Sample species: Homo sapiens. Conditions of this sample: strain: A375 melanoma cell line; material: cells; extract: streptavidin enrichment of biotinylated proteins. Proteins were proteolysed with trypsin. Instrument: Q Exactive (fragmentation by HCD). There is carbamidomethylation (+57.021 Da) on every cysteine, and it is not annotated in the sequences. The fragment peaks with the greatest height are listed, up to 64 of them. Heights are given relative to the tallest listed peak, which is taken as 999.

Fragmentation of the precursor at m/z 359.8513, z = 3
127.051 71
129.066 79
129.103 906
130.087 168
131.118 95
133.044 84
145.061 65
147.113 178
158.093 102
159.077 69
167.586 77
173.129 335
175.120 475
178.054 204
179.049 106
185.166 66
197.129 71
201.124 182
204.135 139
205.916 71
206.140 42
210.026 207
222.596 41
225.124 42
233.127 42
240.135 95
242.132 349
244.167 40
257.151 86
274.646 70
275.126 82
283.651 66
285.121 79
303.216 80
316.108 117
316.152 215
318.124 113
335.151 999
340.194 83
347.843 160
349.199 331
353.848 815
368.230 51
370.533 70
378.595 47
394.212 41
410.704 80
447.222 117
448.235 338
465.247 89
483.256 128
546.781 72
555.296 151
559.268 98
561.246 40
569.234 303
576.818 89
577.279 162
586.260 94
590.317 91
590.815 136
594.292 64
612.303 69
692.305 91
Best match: EKKDELCR (confidence 0.99)
Modifications: only the fixed ones
Molecular formula: C43H76N14O16S
Precursor error: +3.4 ppm
Explained intensity: 40%
Backbone bonds with an ion: 6 of 7
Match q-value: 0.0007
Protein match: DNA topoisomerase 2-alpha (TOP2A, P11388)
Residues: 1139-1146
Taxon: Homo sapiens
Fragment ions: 335.151: y2, 353.848: prec-18^3, 175.120: y1, 242.132: b4-18^2, 448.235: y3, 577.279: y4, 483.256: b4-18, 318.124: y2-17, 158.093: y1-17, 559.268: y4-18, 240.135: b2-18, 692.305: y5, 133.044: C(cam) immonium, 410.704: y6^2, 612.303: b5-18, 368.230: b3-18